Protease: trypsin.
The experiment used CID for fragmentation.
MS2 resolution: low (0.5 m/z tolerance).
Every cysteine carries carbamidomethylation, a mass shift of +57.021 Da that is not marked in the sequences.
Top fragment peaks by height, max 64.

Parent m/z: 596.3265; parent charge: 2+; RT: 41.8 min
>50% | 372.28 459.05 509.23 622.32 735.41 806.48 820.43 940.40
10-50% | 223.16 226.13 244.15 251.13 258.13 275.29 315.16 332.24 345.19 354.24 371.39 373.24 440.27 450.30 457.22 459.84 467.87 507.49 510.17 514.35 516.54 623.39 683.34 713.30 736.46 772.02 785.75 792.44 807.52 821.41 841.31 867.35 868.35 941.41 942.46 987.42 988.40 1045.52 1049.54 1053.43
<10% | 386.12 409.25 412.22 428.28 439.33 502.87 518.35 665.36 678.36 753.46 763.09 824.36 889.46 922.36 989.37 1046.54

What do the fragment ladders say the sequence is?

Converting the precursor at m/z 596.3265 (2+) to neutral mass gives 1190.638 Da.

From a start of water plus a proton (19.018), the y ions read from the C-terminal end:
y2 275.29: +256.27 = maybe K/Q + K/Q
y3 372.28: +96.99 = P
y4 509.23: +136.95 = H
y5 622.32: +113.09 = L/I
y6 735.41: +113.09 = L/I
y7 806.48: +71.07 = A
y9 1049.54: +243.06 = tentatively D + K/Q, or E + N, or G + W, or R + S, order unknown
From the last y ion to the whole peptide (MH+): 142.11 = maybe A + A

Series: b; read from: N-terminus; start: a proton (1.007):
b ion 258.13: +257.12 = tentatively A + W, or C(+57.02) + P, or E + K/Q, or R + T, order unknown
b ion 386.12: +127.99 = K/Q
b ion 457.22: +71.10 = A
b ion 683.34: +226.12 = tentatively E + P, or L/I + L/I, order unknown
b ion 820.43: +137.09 = H
b ion 1045.52: +225.09 = tentatively K/Q + P, order unknown
Spacing between the final b ion and MH+ minus water: 128.12 = K/Q

Between the cleavages of b 258.13 and y 1049.54, by the precursor mass: 115.02 = D
Between the cleavages of b 1045.52 and y 275.29, by the precursor mass: 128.16 = K/Q

Together the steps give <gap 142.11>D(K/Q)ALLHP(K/Q)(K/Q), with each open stretch written as its mass. I and L are not distinguished.

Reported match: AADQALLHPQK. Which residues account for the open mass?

142.11: AA, 142.074 by calculation
Calculated mass 1190.641 Da; observed 1190.638 Da.

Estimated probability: 99%
Assignments: y3 at 372.28, b8 at 820.43, y6 at 735.41, y4 at 509.23, y7 at 806.48, y5 at 622.32, b8 M+1 at 821.41, y8++ at 467.87, y6 M+1 at 736.46, y7 M+1 at 807.52, b7 at 683.34, y4 M+1 at 510.17, b3 at 258.13, y9 at 1049.54, a8 at 792.44, b10 at 1045.52, y5 M+1 at 623.39, b5 at 457.22, y3 M+1 at 373.24, y2 at 275.29, y3-H2O at 354.24, b4 at 386.12, b7-H2O at 665.36, b10 M+1 at 1046.54